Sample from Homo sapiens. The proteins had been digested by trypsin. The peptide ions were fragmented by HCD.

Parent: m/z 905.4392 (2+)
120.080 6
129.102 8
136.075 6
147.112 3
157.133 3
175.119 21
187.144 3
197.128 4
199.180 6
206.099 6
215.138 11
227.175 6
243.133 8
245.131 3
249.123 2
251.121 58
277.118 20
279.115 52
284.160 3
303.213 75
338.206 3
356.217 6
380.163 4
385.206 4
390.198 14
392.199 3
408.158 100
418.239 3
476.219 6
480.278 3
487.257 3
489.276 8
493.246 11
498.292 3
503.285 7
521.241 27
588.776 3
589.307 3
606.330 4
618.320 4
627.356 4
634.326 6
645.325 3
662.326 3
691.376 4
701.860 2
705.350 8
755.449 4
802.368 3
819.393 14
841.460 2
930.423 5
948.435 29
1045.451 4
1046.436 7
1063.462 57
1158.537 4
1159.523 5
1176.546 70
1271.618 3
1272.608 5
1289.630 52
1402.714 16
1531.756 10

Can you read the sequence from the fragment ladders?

Precursor m/z 905.4392 at 2+ works out to 1808.864 Da neutral mass.

y series, C-terminal end first, starting from the mass of water plus a proton (19.018):
y1 175.119: +156.101 = R
y2 303.213: +128.094 = K
y3 418.239: +115.026 = D
y4 489.276: +71.037 = A
y5 618.320: +129.044 = E
y6 705.350: +87.030 = S
y7 819.393: +114.043 = N
y8 948.435: +129.042 = E
y9 1063.462: +115.027 = D
y10 1176.546: +113.084 = L/I
y11 1289.630: +113.084 = L/I
y12 1402.714: +113.084 = L/I
y13 1531.756: +129.042 = E
Difference between MH+ and the last y ion: 278.12 = a gap that fits F + M (order open)

Stepping through the b ions from the N-terminus, beginning from a proton (1.007):
b2 279.115: +278.108 = a gap that fits D + Y, or F + M (order open)
b3 408.158: +129.043 = E
b4 521.241: +113.083 = L/I
b5 634.326: +113.085 = L/I

That gives [278.108 Da]ELLLDENSEADKR; these steps do not settle the rest. I and L are not distinguished.

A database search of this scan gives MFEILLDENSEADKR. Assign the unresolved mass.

278.108: MF, 278.109 by calculation
Its calculated mass is 1808.861 Da, and the precursor gives 1808.864.

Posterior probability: 0.99
Peak labels:
| m/z | ion |
|---|---|
| 175.119 | y1 +R |
| 303.213 | y2 +K |
| 418.239 | y3 +D |
| 489.276 | y4 +A |
| 618.320 | y5 +E |
| 705.350 | y6 +S |
| 819.393 | y7 +N |
| 948.435 | y8 +E |
| 1063.462 | y9 +D |
| 1176.546 | y10 +L |
| 588.776 | y10(2+) |
| 1289.630 | y11 +L |
| 1402.714 | y12 +I |
| 701.860 | y12(2+) |
| 1531.756 | y13 +E |
| 279.115 | b2 +MF |
| 408.158 | b3 +E |
| 521.241 | b4 +I |
| 634.326 | b5 +L |
| 802.368 | y7-NH3 |
| 930.423 | y8-H2O |
| 1045.451 | y9-H2O |
| 1046.436 | y9-NH3 |
| 1158.537 | y10-H2O |
| 1159.523 | y10-NH3 |
| 1271.618 | y11-H2O |
| 1272.608 | y11-NH3 |
| 251.121 | a2 |
| 380.163 | a3 |
| 493.246 | a4 |
| 606.330 | a5 |
| 199.180 | internal IL-CO |
| 215.138 | internal EI-CO |
| 227.175 | internal IL |
| 243.133 | internal EI |
| 249.123 | internal FE-CO |
| 277.118 | internal FE |
| 338.206 | internal EIL-H2O |
| 356.217 | internal EIL |
| 503.285 | internal FEIL |
| 120.080 | imm. F |